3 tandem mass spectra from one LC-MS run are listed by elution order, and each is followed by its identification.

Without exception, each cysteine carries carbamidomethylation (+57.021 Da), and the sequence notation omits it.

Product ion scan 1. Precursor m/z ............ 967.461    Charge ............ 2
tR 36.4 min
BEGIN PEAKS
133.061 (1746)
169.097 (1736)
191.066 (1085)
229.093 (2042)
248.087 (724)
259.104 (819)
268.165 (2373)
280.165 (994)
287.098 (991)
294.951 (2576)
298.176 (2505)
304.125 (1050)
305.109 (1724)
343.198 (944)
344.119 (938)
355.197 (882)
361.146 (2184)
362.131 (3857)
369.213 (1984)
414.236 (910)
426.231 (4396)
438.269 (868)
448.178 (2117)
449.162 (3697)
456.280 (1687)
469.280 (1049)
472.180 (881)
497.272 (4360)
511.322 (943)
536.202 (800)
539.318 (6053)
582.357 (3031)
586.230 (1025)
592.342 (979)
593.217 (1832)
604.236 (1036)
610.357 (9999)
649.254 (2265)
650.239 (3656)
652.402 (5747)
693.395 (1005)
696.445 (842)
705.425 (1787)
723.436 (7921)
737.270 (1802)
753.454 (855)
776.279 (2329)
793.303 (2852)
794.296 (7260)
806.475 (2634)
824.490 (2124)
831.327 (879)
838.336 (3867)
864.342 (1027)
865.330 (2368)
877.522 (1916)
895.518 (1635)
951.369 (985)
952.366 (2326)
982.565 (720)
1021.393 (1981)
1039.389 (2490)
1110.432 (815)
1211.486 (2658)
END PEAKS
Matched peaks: y2+ +GN(+0.98) 191.07, y3+ +G 248.09, y4+ +G 305.11, y5+ +G 362.13, y6+ +S 449.16, y7+ +S 536.20, y8+ +G 593.22, y9+ +G 650.24, y10+ +S 737.27, y11+ +G 794.30, y12+ +A 865.33, y13+ +S 952.37, y14+ +S 1039.39, y15+ +A 1110.43, y16+ +T 1211.49, b2+ +AP 169.10, b3+ +V 268.17, b4+ +T 369.21, b5+ +G 426.23, b6+ +A 497.27, b7+ +L 610.36, b8+ +I 723.44, b9+ +T 824.49, b10+ +A 895.52, b11+ +S 982.57, y4-H2O+ 287.10, y11-H2O+ 776.28, y14-H2O+ 1021.39, b7-H2O+ 592.34, b8-H2O+ 705.43, b9-H2O+ 806.48, b10-H2O+ 877.52, a6+ 469.28, a7+ 582.36, internal GGGG 229.09, internal GSGG 259.10, internal PVT-H2O 280.17, internal PVT 298.18, internal TGAL 343.20, internal PVTG 355.20, internal PVTGAL 539.32
Best match: APVTGALITASSAGSGGSSGGGGN(+0.98) - secure
Calculated mass: 1932.9025 Da; Taxon: Homo sapiens; Order not fixed by the main ion series: A1-P2, G23-N24

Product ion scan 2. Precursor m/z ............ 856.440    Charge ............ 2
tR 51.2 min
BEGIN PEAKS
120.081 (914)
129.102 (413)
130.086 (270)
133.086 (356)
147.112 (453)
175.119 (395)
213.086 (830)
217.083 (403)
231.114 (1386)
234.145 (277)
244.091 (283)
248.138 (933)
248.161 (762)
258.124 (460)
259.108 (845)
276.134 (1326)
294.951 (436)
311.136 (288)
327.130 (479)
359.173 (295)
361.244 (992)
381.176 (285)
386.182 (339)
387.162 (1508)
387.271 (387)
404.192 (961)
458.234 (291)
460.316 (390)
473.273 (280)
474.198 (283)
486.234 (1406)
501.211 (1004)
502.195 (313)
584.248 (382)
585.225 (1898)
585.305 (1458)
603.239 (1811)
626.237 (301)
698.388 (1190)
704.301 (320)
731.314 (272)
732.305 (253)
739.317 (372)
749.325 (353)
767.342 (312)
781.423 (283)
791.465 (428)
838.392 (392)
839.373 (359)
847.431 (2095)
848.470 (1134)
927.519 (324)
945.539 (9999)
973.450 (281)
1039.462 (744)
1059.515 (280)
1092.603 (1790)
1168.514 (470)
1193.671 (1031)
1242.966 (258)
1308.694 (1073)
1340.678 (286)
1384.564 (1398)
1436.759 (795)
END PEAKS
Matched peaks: y1+ +K 147.11, y2+ +T 248.16, y3+ +L 361.24, y4+ +V 460.32, y7+ +PYA 791.47, y9+ +PG 945.54, y9++ 473.27, y10+ +F 1092.60, y11+ +T 1193.67, y12+ +D 1308.69, y13+ +Q 1436.76, b2+ +QF 276.13, b3+ +Q 404.19, b6+ +DTF 767.34, y1-H2O+ 129.10, y1-NH3+ 130.09, y9-H2O+ 927.52, b2-H2O+ 258.12, b2-NH3+ 259.11, b3-H2O+ 386.18, b3-NH3+ 387.16, b4-H2O+ 501.21, b4-NH3+ 502.20, b5-NH3+ 603.24, b6-H2O+ 749.33, a2+ 248.14, p-H2O++ 847.43, internal DT 217.08, internal QD 244.09, internal PGPYA 486.23, internal PGPYAV 585.31, imm(F) 120.08
Best match: QFQDTFPGPYAVLTK - secure
Calculated mass: 1710.8617 Da; Taxon: Homo sapiens; Order not fixed by the main ion series: Q1-F2, P7-G8, P9-A11

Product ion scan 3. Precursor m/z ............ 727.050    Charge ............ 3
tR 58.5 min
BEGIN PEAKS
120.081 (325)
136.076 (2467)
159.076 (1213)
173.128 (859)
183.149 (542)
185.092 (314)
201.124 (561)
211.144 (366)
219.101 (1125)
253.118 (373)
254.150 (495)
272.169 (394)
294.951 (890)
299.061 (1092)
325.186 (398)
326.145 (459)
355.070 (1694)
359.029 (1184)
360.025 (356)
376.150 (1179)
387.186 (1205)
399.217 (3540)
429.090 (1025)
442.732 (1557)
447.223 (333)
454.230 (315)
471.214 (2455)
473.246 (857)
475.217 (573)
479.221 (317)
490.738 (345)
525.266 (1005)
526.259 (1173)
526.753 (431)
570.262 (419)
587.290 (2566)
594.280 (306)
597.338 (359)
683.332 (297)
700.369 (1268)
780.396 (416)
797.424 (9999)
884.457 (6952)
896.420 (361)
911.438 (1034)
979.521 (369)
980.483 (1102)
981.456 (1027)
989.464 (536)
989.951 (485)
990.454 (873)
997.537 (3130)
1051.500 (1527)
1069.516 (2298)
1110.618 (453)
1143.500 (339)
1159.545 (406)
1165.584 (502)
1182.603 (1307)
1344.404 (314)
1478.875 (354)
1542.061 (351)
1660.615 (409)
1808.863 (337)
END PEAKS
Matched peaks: y2+ +PR 272.17, y4+ +SN 473.25, y5+ +N 587.29, y6+ +L 700.37, y7+ +P 797.42, y7++ 399.22, y8+ +S 884.46, y8++ 442.73, y9+ +L 997.54, y10+ +I 1110.62, b2+ +AS 159.08, b4+ +LD 387.19, b9+ 911.44, b11+ +SA 1069.52, b12+ +I 1182.60, y5-NH3+ 570.26, y7-NH3+ 780.40, y9-H2O+ 979.52, b3-H2O+ 254.15, b10-H2O+ 980.48, b10-NH3+ 981.46, b11-H2O+ 1051.50, b12-NH3+ 1165.58, internal SL-CO 173.13, internal PI-CO 183.15, internal SP 185.09, internal SL 201.12, internal PI 211.14, internal PIN 325.19, internal PINE 454.23, internal PINEA 525.27, internal PLNSN 526.26
Best match: ASLDPINEASAILSPLNSNPR - secure
Calculated mass: 2178.1281 Da; Taxon: Homo sapiens; Order not fixed by the main ion series: A1-S2, L3-D4, P5-A9, S10-A11, S18-N19, P20-R21

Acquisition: Sample: Homo sapiens. Fragmentation = HCD.